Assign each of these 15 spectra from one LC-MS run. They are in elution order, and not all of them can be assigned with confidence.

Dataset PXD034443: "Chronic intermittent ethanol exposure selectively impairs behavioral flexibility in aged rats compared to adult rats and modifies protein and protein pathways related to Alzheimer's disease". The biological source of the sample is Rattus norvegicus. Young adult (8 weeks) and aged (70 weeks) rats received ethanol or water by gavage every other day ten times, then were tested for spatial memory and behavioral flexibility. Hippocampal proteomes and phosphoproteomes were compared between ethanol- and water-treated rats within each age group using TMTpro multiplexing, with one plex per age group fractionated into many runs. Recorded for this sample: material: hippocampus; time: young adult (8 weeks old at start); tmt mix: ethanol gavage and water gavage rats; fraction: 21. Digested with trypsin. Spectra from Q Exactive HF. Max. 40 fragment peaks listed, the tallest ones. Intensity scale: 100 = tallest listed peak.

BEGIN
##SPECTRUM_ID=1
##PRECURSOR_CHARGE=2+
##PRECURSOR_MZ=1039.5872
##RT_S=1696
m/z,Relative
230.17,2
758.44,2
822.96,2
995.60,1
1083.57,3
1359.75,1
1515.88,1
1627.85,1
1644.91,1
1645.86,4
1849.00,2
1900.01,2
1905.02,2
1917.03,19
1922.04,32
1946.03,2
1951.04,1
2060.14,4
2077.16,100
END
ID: [+304.2071]-EEK[+304.2071]PQQQEK[+304.2071] with a sodium ion in place of a proton (+21.982 Da) (unlocalised)
Estimated confidence: 40%
Lower-ranked matches: none
Ions assigned:
| m/z | ion |
|---|---|
| 1083.57 | y_6 |
| 1515.88 | y_7 |
| 758.44 | y_7 2+ |
| 1644.91 | y_8 |
| 822.96 | y_8 2+ |
| 995.60 | b_3 |
| 1627.85 | b_8 |

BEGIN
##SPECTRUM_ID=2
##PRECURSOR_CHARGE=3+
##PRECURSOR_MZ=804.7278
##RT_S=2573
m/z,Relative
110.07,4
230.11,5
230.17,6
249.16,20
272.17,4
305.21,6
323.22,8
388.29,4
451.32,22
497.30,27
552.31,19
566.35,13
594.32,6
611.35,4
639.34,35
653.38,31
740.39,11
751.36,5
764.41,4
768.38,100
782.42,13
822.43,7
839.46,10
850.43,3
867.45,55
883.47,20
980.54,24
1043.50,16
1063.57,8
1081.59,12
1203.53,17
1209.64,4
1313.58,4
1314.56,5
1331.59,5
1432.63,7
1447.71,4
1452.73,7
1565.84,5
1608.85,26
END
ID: unknown

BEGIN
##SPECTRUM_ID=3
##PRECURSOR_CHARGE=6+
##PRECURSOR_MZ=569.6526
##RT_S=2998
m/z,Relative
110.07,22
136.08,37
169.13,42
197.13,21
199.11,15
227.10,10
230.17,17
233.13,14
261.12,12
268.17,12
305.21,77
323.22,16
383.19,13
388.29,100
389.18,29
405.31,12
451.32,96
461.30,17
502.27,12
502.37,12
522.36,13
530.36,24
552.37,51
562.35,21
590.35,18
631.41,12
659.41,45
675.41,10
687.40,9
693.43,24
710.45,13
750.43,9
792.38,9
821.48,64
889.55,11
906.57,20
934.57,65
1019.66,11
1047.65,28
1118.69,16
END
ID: K[+304.2071]PYQLIAQDNEPEK[+304.2071]PVADSETK[+304.2071]
Estimated confidence: 90%
Lower-ranked matches: none
Ions assigned:
| m/z | ion |
|---|---|
| 451.32 | y_1 |
| 552.37 | y_2 |
| 530.36 | b_2 |
| 693.43 | b_3 |
| 821.48 | b_4 |
| 934.57 | b_5 |
| 1047.65 | b_6 |
| 1118.69 | b_7 |
| 750.43 | y_4-H2O |
| 675.41 | b_3-H2O |
| 405.31 | a_1 |
| 502.37 | a_2 |
| 906.57 | a_5 |
| 1019.66 | a_6 |
| 169.13 | int. PV-CO |
| 197.13 | int. PV |
| 199.11 | int. EP-CO |
| 227.10 | int. EP |
| 233.13 | int. PY-CO |
| 261.12 | int. PY |
| 268.17 | int. PVA |
| 383.19 | int. PVAD |
| 389.18 | int. PYQ |
| 502.27 | int. PYQL |
| 562.35 | int. EK[+304.2071] |
| 659.41 | int. PEK[+304.2071] |
| 136.08 | immonium Y |
| 305.21 | cleaved tag |

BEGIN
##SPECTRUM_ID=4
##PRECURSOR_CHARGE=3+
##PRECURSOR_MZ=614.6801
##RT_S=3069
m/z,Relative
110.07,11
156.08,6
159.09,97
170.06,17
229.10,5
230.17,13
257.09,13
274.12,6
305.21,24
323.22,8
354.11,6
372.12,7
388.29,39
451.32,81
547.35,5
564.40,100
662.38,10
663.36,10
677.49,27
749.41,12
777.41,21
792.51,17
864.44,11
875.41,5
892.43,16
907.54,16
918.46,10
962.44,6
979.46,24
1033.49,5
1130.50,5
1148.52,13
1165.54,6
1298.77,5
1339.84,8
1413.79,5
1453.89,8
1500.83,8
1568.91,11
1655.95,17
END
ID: WSDNK[+304.2071]DDILK[+304.2071]
Estimated confidence: 99%
Lower-ranked matches: none
Ions assigned:
| m/z | ion |
|---|---|
| 451.32 | y_1 |
| 564.40 | y_2 |
| 677.49 | y_3 |
| 792.51 | y_4 |
| 907.54 | y_5 |
| 1339.84 | y_6 |
| 1453.89 | y_7 |
| 1568.91 | y_8 |
| 1655.95 | y_9 |
| 274.12 | b_2 |
| 1165.54 | b_7 |
| 918.46 | b_5-NH3 |
| 1033.49 | b_6-NH3 |
| 1148.52 | b_7-NH3 |
| 547.35 | int. NK[+304.2071] |
| 662.38 | int. DNK[+304.2071] |
| 663.36 | int. K[+304.2071]DD |
| 749.41 | int. SDNK[+304.2071] |
| 777.41 | int. DNK[+304.2071]D |
| 159.09 | immonium W |
| 305.21 | cleaved tag |

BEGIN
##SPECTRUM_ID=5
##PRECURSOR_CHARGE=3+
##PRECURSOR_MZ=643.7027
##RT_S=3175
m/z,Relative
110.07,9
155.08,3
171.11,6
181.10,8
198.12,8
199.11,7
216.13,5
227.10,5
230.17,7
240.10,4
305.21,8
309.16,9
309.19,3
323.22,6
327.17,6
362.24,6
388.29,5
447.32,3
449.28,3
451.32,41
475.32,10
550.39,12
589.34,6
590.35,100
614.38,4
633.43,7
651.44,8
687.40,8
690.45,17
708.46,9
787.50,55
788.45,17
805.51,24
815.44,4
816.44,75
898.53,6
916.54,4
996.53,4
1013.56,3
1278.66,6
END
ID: [+304.2071]-GLDPEPT[-18.0106]QPGTVK[+304.2071]
Estimated confidence: 85%
Lower-ranked matches: none
Ions assigned:
| m/z | ion |
|---|---|
| 451.32 | y_1 |
| 550.39 | y_2 |
| 651.44 | y_3 |
| 708.46 | y_4 |
| 805.51 | y_5 |
| 362.24 | b_1 |
| 475.32 | b_2 |
| 590.35 | b_3 |
| 687.40 | b_4 |
| 816.44 | b_5 |
| 996.53 | b_7 |
| 1278.66 | b_10 |
| 633.43 | y_3-H2O |
| 690.45 | y_4-H2O |
| 787.50 | y_5-H2O |
| 916.54 | y_6-NH3 |
| 447.32 | a_2 |
| 788.45 | a_5 |
| 155.08 | int. PG |
| 181.10 | int. PT[-18.0106] |
| 199.11 | int. PE-CO |
| 227.10 | int. PE |
| 309.16 | int. PT[-18.0106]Q |
| 305.21 | cleaved tag |

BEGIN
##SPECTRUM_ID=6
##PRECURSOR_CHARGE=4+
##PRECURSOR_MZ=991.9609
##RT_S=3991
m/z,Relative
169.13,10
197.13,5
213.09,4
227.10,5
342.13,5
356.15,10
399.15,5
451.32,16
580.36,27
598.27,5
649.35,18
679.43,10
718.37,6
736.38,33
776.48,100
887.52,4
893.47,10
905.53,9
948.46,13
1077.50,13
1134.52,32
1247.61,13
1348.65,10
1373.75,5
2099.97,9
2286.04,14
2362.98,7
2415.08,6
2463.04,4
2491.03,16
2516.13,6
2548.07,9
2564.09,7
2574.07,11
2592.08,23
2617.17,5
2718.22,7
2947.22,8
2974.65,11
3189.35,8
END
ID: [+304.2071]-GSAESPDEGITTTEGEGEC[+57.0215]EQTPEELEPVEK[+304.2071] + a sodium ion in place of a proton (+21.982 Da) (site open)
Estimated confidence: 90%
Lower-ranked matches: none
Ions assigned:
| m/z | ion |
|---|---|
| 451.32 | y_1 |
| 580.36 | y_2 |
| 679.43 | y_3 |
| 776.48 | y_4 |
| 905.53 | y_5 |
| 1373.75 | y_9 |
| 2099.97 | y_15 |
| 2286.04 | y_17 |
| 2415.08 | y_18 |
| 2516.13 | y_19 |
| 2617.17 | y_20 |
| 2718.22 | y_21 |
| 649.35 | b_4 |
| 736.38 | b_5 |
| 948.46 | b_7 |
| 1077.50 | b_8 |
| 1134.52 | b_9 |
| 1247.61 | b_10 |
| 1348.65 | b_11 |
| 2362.98 | b_20 |
| 2491.03 | b_21 |
| 2592.08 | b_22 |
| 2947.22 | b_25 |
| 3189.35 | b_27 |
| 887.52 | y_5-H2O |
| 718.37 | b_5-H2O |
| 2574.07 | b_22-H2O |
| 2463.04 | a_21 |
| 2564.09 | a_22 |
| 169.13 | int. PV-CO |
| 197.13 | int. PV |
| 213.09 | int. PD |
| 227.10 | int. PE |
| 342.13 | int. PDE |
| 356.15 | int. PEE |
| 399.15 | int. PDEG |
| 598.27 | int. PEELE |

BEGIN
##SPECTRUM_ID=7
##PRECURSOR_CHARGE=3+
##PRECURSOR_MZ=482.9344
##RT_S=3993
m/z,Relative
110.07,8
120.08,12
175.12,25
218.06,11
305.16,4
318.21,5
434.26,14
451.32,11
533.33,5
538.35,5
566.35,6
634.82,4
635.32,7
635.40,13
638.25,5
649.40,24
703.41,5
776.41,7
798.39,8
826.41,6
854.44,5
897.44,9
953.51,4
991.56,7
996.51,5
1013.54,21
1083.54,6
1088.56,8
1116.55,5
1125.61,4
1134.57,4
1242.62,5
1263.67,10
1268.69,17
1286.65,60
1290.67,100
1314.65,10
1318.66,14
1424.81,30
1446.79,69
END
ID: unidentified

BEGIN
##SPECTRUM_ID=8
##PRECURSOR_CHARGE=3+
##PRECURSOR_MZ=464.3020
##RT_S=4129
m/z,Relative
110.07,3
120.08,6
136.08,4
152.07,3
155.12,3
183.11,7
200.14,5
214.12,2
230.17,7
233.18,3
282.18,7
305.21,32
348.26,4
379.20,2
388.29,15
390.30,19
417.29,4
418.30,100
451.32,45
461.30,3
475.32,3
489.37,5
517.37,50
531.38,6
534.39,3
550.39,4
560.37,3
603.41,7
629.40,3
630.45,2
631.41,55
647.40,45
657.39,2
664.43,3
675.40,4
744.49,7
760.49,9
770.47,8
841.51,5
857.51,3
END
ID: [+304.2071]-LVNLN[-17.0265]VK[+304.2071]
Estimated confidence: 70%
Lower-ranked matches: [+304.2071]-IVNLN[-17.0265]VK[+304.2071] (confidence 5%)
The I/L forms fit the peaks equally well.
Ions assigned (top candidate):
| m/z | ion |
|---|---|
| 451.32 | y_1 |
| 550.39 | y_2 |
| 647.40 | y_3 |
| 760.49 | y_4 |
| 418.30 | b_1 |
| 517.37 | b_2 |
| 631.41 | b_3 |
| 744.49 | b_4 |
| 841.51 | b_5 |
| 857.51 | y_5-NH3 |
| 390.30 | a_1 |
| 489.37 | a_2 |
| 603.41 | a_3 |
| 214.12 | int. VN |
| 305.21 | cleaved tag |

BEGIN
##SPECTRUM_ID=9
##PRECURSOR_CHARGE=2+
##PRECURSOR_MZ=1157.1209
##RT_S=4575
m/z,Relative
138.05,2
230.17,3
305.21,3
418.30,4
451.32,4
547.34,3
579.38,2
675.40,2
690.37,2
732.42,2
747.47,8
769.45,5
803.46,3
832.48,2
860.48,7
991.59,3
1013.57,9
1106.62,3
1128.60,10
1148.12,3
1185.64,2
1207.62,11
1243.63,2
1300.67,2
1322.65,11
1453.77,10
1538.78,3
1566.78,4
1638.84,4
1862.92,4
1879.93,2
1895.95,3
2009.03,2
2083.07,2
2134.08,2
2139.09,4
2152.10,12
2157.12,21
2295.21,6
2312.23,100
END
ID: [+304.2071]-LEQGQPIDDLMPAQK[+304.2071] with a sodium ion in place of a proton (+21.982 Da); the site is not settled
Estimated confidence: 90%
Lower-ranked matches: none
Ions assigned:
| m/z | ion |
|---|---|
| 451.32 | y_1 |
| 579.38 | y_2 |
| 747.47 | y_4 |
| 991.59 | y_6 |
| 1106.62 | y_7 |
| 1243.63 | y_8 |
| 1453.77 | y_10 |
| 1638.84 | y_12 |
| 1895.95 | y_14 |
| 418.30 | b_1 |
| 547.34 | b_2 |
| 675.40 | b_3 |
| 732.42 | b_4 |
| 860.48 | b_5 |
| 1207.62 | b_8 |
| 1322.65 | b_9 |
| 1566.78 | b_11 |
| 1862.92 | b_14 |
| 832.48 | a_5 |
| 1538.78 | a_11 |
| 1148.12 | p-H2O 2+ |
| 305.21 | cleaved tag |

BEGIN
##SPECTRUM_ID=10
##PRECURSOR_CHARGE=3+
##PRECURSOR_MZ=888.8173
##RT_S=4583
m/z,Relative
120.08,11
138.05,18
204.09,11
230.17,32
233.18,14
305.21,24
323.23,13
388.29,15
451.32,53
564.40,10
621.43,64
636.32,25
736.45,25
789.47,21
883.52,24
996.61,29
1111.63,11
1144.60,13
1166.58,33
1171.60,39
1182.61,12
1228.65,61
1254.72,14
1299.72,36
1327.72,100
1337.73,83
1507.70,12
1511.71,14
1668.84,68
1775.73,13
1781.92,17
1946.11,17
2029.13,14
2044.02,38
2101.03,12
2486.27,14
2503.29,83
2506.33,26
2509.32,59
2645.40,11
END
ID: [+304.2071]-SEDC[+57.0215]K[+304.2071]VPEDLFN[+0.9840]GLK[+304.2071]
Estimated confidence: 99%
Lower-ranked matches: none
Ions assigned:
| m/z | ion |
|---|---|
| 451.32 | y_1 |
| 564.40 | y_2 |
| 621.43 | y_3 |
| 736.45 | y_4 |
| 883.52 | y_5 |
| 996.61 | y_6 |
| 1111.63 | y_7 |
| 1337.73 | y_9 |
| 2029.13 | y_12 |
| 636.32 | b_3 |
| 1228.65 | b_5 |
| 1327.72 | b_6 |
| 1668.84 | b_9 |
| 1781.92 | b_10 |
| 2044.02 | b_12 |
| 2101.03 | b_13 |
| 1299.72 | a_6 |
| 120.08 | immonium F |
| 305.21 | cleaved tag |

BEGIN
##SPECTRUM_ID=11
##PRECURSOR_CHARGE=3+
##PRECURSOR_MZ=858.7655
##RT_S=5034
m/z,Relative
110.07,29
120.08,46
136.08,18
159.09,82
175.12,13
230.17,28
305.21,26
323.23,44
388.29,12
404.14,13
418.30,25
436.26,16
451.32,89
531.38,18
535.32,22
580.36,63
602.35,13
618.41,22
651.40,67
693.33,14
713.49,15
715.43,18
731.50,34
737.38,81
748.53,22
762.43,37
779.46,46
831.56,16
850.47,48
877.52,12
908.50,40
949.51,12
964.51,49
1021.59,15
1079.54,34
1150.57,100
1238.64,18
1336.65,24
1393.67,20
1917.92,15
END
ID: [+304.2071]-MVSDINN[+0.9840]AWGC[+57.0215]LEQAEK[+304.2071]
Estimated confidence: 98%
Lower-ranked matches: none
Ions assigned:
| m/z | ion |
|---|---|
| 451.32 | y_1 |
| 580.36 | y_2 |
| 651.40 | y_3 |
| 779.46 | y_4 |
| 908.50 | y_5 |
| 1021.59 | y_6 |
| 1238.64 | y_8 |
| 436.26 | b_1 |
| 535.32 | b_2 |
| 737.38 | b_4 |
| 850.47 | b_5 |
| 964.51 | b_6 |
| 1079.54 | b_7 |
| 1150.57 | b_8 |
| 1336.65 | b_9 |
| 1393.67 | b_10 |
| 762.43 | y_4-NH3 |
| 404.14 | int. WGC[+57.0215] |
| 159.09 | immonium W |
| 305.21 | cleaved tag |

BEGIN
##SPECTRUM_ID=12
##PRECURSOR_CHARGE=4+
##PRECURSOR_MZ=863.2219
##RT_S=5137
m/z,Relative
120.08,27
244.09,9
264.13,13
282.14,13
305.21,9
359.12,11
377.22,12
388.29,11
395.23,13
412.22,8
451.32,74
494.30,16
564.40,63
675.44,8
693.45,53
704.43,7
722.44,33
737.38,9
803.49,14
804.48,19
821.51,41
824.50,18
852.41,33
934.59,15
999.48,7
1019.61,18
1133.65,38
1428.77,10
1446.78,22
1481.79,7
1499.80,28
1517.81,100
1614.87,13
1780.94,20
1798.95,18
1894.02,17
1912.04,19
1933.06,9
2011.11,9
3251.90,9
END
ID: TTSK[+304.2071]PSINPSEAPPSIVNEDFLQELK[+304.2071]
Estimated confidence: 99%
Lower-ranked matches: none
Ions assigned:
| m/z | ion |
|---|---|
| 451.32 | y_1 |
| 564.40 | y_2 |
| 693.45 | y_3 |
| 821.51 | y_4 |
| 934.59 | y_5 |
| 1933.06 | y_14 |
| 722.44 | b_4 |
| 1019.61 | b_7 |
| 1133.65 | b_8 |
| 1446.78 | b_11 |
| 1517.81 | b_12 |
| 1614.87 | b_13 |
| 1798.95 | b_15 |
| 1912.04 | b_16 |
| 2011.11 | b_17 |
| 675.44 | y_3-H2O |
| 803.49 | y_4-H2O |
| 804.48 | y_4-NH3 |
| 704.43 | b_4-H2O |
| 1428.77 | b_11-H2O |
| 1499.80 | b_12-H2O |
| 1780.94 | b_15-H2O |
| 1894.02 | b_16-H2O |
| 244.09 | int. NE |
| 264.13 | int. PPS-H2O |
| 282.14 | int. PPS |
| 359.12 | int. NED |
| 395.23 | int. PPSI |
| 412.22 | int. PSIN |
| 494.30 | int. PPSIV |
| 120.08 | immonium F |
| 305.21 | cleaved tag |

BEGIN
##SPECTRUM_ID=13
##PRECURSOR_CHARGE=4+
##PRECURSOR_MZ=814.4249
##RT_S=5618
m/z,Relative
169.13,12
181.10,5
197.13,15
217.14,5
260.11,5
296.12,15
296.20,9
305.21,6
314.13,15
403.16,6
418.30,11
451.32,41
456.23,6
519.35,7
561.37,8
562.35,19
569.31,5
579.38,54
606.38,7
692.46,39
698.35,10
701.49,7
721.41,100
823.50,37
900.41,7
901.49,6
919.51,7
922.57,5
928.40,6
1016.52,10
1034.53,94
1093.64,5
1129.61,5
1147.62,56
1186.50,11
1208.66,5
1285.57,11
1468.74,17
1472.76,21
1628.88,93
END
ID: [+304.2071]-LTSDPTDIPVVC[+57.0215]LESDN[+0.9840]GNVMIQK[+304.2071]
Estimated confidence: 95%
Lower-ranked matches: none
Ions assigned:
| m/z | ion |
|---|---|
| 451.32 | y_1 |
| 579.38 | y_2 |
| 692.46 | y_3 |
| 823.50 | y_4 |
| 922.57 | y_5 |
| 1093.64 | y_7 |
| 1208.66 | y_8 |
| 418.30 | b_1 |
| 519.35 | b_2 |
| 606.38 | b_3 |
| 721.41 | b_4 |
| 919.51 | b_6 |
| 1034.53 | b_7 |
| 1147.62 | b_8 |
| 561.37 | y_2-H2O |
| 562.35 | y_2-NH3 |
| 901.49 | b_6-H2O |
| 1016.52 | b_7-H2O |
| 1129.61 | b_8-H2O |
| 169.13 | int. PV-CO |
| 197.13 | int. PV |
| 260.11 | int. VC[+57.0215] |
| 296.12 | int. DPT-H2O |
| 296.20 | int. PVV |
| 314.13 | int. DPT |
| 403.16 | int. C[+57.0215]LE |
| 456.23 | int. PVVC[+57.0215] |
| 569.31 | int. PVVC[+57.0215]L |
| 698.35 | int. PVVC[+57.0215]LE |
| 305.21 | cleaved tag |

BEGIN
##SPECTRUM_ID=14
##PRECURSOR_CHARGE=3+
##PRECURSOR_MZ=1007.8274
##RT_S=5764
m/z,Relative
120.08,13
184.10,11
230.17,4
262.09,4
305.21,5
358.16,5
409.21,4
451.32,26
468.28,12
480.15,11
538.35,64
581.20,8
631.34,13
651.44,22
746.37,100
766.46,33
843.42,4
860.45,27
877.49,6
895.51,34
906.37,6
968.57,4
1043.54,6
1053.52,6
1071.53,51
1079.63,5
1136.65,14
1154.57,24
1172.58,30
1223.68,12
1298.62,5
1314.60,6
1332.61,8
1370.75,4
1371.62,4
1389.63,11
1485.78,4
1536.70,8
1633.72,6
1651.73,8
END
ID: [+304.2071]-YYDPK[+100.0160]TC[+57.0215]GFDFSGALEDISK[+304.2071]
Estimated confidence: 90%
Lower-ranked matches: none
Ions assigned:
| m/z | ion |
|---|---|
| 451.32 | y_1 |
| 538.35 | y_2 |
| 651.44 | y_3 |
| 766.46 | y_4 |
| 895.51 | y_5 |
| 1079.63 | y_7 |
| 1136.65 | y_8 |
| 1223.68 | y_9 |
| 1370.75 | y_10 |
| 1485.78 | y_11 |
| 468.28 | b_1 |
| 631.34 | b_2 |
| 746.37 | b_3 |
| 843.42 | b_4 |
| 1071.53 | b_5 |
| 1172.58 | b_6 |
| 1332.61 | b_7 |
| 1389.63 | b_8 |
| 1536.70 | b_9 |
| 1651.73 | b_10 |
| 877.49 | y_5-H2O |
| 1053.52 | b_5-H2O |
| 1154.57 | b_6-H2O |
| 1314.60 | b_7-H2O |
| 1371.62 | b_8-H2O |
| 1633.72 | b_10-H2O |
| 1043.54 | a_5 |
| 262.09 | int. TC[+57.0215] |
| 358.16 | int. LED |
| 480.15 | int. C[+57.0215]GFD |
| 120.08 | immonium F |
| 305.21 | cleaved tag |

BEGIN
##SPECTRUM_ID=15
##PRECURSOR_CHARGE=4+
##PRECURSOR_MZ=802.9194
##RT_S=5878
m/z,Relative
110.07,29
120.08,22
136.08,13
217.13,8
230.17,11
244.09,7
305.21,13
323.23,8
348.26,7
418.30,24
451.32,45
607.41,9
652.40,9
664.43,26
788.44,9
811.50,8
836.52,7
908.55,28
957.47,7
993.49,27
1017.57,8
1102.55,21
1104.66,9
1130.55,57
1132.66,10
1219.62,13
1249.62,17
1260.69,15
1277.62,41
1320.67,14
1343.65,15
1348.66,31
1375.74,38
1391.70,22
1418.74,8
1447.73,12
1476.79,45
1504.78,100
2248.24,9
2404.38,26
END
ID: VAEQLEVGMVGVNEGLISSVEC[+57.0215]PFGGVK[+304.2071]
Estimated confidence: 60%
Lower-ranked matches: none
Ions assigned:
| m/z | ion |
|---|---|
| 451.32 | y_1 |
| 607.41 | y_3 |
| 664.43 | y_4 |
| 811.50 | y_5 |
| 908.55 | y_6 |
| 957.47 | b_9 |
| 120.08 | immonium F |
| 305.21 | cleaved tag |